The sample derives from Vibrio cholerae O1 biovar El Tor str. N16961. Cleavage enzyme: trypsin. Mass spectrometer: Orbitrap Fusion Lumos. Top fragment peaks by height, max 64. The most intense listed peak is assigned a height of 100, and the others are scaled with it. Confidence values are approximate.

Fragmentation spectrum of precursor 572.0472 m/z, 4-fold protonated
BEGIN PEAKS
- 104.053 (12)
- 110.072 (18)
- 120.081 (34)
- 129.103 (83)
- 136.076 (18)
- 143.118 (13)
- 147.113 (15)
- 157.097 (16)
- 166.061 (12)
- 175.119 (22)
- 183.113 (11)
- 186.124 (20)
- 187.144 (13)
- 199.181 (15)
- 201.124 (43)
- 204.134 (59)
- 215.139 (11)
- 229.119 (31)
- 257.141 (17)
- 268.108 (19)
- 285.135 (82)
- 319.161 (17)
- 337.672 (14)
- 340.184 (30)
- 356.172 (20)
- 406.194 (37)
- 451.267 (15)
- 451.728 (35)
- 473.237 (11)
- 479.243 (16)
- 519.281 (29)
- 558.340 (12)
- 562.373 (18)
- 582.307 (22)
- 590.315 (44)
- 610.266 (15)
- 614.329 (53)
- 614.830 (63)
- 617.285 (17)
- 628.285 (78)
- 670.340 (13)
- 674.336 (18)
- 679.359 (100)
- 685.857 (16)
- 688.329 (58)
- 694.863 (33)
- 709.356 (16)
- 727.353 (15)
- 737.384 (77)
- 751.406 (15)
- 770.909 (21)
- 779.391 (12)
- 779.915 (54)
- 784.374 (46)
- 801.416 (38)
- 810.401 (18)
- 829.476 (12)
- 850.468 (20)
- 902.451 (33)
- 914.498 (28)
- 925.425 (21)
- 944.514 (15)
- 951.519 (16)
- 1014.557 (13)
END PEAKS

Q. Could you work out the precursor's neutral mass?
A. Applying (m/z − 1.00728) × 4 yields 2284.160 Da.

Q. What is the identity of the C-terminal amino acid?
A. Lysine, i.e. K.

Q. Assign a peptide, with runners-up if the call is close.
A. FHAGTNVGIGKDHTLFALSDGK
Match probability: 99%

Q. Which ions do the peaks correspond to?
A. [(147.113, "y1"), (204.134, "y2"), (319.161, "y3"), (406.194, "y4"), (519.281, "y5"), (590.315, "y6"), (737.384, "y7"), (850.468, "y8"), (951.519, "y9"), (694.863, "y13^2"), (751.406, "y14^2"), (779.915, "y15^2"), (285.135, "b2"), (356.172, "b3"), (628.285, "b6"), (727.353, "b7"), (784.374, "b8"), (479.243, "b14^3"), (129.103, "y1-18"), (186.124, "y2-18"), (685.857, "y13-18^2"), (770.909, "y15-18^2"), (257.141, "a2"), (157.097, "int VG"), (183.113, "int LS-18"), (187.144, "int TL-28"), (201.124, "int LS"), (215.139, "int TL"), (110.072, "imm. H"), (120.081, "imm. F")]